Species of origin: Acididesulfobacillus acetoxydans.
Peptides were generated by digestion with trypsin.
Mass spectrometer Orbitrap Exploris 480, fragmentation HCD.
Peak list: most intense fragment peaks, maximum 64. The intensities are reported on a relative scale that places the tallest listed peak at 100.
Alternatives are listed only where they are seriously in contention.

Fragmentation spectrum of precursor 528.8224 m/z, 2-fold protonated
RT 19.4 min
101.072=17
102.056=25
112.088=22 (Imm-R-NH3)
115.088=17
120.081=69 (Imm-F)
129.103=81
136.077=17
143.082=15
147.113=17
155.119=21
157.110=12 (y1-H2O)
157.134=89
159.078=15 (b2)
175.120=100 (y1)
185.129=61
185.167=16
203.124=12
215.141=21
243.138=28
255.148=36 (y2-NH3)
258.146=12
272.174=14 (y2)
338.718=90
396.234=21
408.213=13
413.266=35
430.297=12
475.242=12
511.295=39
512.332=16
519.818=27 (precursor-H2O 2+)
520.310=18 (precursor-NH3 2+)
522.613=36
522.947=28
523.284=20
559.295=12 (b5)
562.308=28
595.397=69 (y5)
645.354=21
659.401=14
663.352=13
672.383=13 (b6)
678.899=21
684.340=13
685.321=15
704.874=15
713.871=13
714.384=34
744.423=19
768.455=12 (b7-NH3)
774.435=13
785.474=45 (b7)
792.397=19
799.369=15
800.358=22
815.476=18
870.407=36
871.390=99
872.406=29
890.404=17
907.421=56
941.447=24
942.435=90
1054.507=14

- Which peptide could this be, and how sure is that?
  ASFRPLLPR
Posterior probability: 99%

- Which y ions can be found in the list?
  y1, y2 and y5.

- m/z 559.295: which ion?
  The peak at m/z 559.295 comes from b5, that is, the first 5 residues (ASFRP), charge 1+.

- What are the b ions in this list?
  b2, b5, b6 and b7.